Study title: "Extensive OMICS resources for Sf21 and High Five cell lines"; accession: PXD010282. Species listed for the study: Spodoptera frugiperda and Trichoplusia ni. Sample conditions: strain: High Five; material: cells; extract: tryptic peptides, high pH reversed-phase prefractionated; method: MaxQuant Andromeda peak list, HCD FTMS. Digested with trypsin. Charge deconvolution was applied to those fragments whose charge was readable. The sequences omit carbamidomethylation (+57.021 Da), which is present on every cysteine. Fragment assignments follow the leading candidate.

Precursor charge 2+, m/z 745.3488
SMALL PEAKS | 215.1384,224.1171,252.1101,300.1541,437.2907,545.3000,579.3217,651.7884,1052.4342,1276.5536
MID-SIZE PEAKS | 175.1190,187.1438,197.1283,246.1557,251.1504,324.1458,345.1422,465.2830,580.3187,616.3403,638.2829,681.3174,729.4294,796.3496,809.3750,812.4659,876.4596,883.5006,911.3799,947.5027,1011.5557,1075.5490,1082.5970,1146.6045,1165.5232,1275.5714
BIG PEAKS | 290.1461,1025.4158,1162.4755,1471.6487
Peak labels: 175.1190 y1 +R, 290.1461 y2 +D, 681.3174 y5 +YID, 796.3496 y6 +D, 911.3799 y7 +D, 1025.4158 y8 +N, 1162.4755 y9 +H, 1275.5714 y10 +L, 638.2829 y10++, 215.1384 b2 +IT, 465.2830 b4 +LH, 579.3217 b5 +N, 809.3750 b7 +DD, 197.1283 b2-H2O, 187.1438 a2, 251.1504 int(LH), 252.1101 int(HN)
Plausible peptides: {"ITLHNDDYIDDR": 0.99}
Mods: none; Chemical formula: C63H96N18O24; Bond coverage: 8 of 11; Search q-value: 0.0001; Protein match: ATP synthase subunit s, mitochondrial (LOC113497951, A0A7E5VZ29); Organism: Trichoplusia ni; Measured neutral mass: 1488.683 Da; Residues the ladder does not order: I1-T2, Y8-D10